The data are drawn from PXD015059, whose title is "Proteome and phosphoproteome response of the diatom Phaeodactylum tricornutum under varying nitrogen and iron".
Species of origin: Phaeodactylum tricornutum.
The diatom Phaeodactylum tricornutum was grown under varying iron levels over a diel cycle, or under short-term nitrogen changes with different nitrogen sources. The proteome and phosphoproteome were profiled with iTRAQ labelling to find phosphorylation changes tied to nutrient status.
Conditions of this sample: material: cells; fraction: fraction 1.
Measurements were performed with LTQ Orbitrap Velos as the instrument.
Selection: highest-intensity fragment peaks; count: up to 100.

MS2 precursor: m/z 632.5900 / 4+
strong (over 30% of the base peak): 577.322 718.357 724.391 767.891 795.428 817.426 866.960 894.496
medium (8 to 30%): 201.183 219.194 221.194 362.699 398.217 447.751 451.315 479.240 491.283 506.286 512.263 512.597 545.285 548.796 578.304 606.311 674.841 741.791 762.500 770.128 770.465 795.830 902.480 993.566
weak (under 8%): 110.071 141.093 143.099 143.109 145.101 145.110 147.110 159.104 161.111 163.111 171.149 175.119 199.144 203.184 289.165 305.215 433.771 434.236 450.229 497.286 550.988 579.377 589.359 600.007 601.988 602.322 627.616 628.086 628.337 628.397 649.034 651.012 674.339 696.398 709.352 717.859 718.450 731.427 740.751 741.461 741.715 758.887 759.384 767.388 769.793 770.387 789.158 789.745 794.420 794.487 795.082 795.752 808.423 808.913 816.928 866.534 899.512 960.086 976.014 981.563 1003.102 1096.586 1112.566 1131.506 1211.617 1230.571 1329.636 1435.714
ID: [iTRAQ8plex]-GSGAFAVVVSHDDDK[iTRAQ8plex]GTTR, probability 99%
Molecular formula: C94[13C]14H175N31[15N]2O36
Explained intensity: 69%
Cleavages seen: 14 of 18
Neutral mass: 2526.331 Da
Ions assigned:
mz,ion
767.891,y11++
718.357,y10++
817.426,y12++
795.428,b6
577.322,b4
894.496,b7
724.391,b5
866.960,y13++
674.841,y9++
606.311,y8++
902.480,y14++
993.566,b8
512.597,y11+++ 13C
545.285,y12+++
512.263,y11+++
578.304,y13+++
479.240,y10+++
506.286,b3
548.796,y7++
491.283,y6++
628.337,prec-NH3++++
433.771,y5++
866.534,y5
450.229,y9+++
171.149,internal VV-CO
175.119,y1
759.384,y11-NH3++
602.322,y14+++ 13C
758.887,y11-H2O++
305.215,tag ion
709.352,y10-H2O++
199.144,internal VV
976.014,y15++
628.086,prec-H2O++++
1096.586,y7
601.988,y14+++
696.398,a5
110.071,imm(H)
651.012,y15+++
808.913,y12-NH3++
434.236,y4
981.563,y6
1211.617,y8
808.423,y12-H2O++
1435.714,y10